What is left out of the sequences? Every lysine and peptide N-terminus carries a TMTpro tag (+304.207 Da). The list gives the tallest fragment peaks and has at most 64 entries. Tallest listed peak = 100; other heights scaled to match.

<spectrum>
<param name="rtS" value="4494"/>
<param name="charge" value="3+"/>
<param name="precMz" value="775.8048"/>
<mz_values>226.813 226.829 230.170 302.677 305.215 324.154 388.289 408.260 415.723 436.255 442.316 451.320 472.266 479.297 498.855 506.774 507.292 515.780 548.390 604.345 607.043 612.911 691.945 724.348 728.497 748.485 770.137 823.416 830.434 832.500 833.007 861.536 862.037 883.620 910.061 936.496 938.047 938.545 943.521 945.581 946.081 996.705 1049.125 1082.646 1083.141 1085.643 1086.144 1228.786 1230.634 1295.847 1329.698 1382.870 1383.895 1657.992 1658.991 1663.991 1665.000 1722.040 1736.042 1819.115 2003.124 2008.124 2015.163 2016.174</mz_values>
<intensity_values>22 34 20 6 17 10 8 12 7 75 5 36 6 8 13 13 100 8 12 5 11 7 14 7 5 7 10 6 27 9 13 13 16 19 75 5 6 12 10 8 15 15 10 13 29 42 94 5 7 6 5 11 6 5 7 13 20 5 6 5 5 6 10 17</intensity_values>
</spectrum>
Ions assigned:
cleaved tag 305.215
int. PPQ(deam) 324.154
a1 408.260
b1 436.255
y2^2+ 442.316
y1 451.320
a2 479.297
y3^2+ 498.855
b2 507.292
y4^2+ 548.390
b3 604.345
y11^3+ 607.043
y5^2+ 612.911
y7^2+ 691.945
y8^2+ 748.485
b5 830.434
y10^2+ 861.536
y10^2+ isotope 862.037
y2 883.620
y11^2+ 910.061
b12^2+ 938.047
b12^2+ isotope 938.545
b6 943.521
y12^2+ 945.581
y12^2+ isotope 946.081
y3 996.705
b9 1230.634
y6 1295.847
b10 1329.698
y11 1819.115
Interpretation: MAPPQ(deam)ISAEVLKK, good
Modifications: deamidation on Q5; Molecular formula: C87[13C]21H184N18[15N]6O28S; Calculated monoisotopic mass: 2324.3959 Da; Explained intensity: 54%; Cleavages seen: 11 of 12; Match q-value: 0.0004; Residues the ladder does not order: P4-Q5

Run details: Proteins were digested with trypsin. Spectra from Orbitrap Fusion Lumos.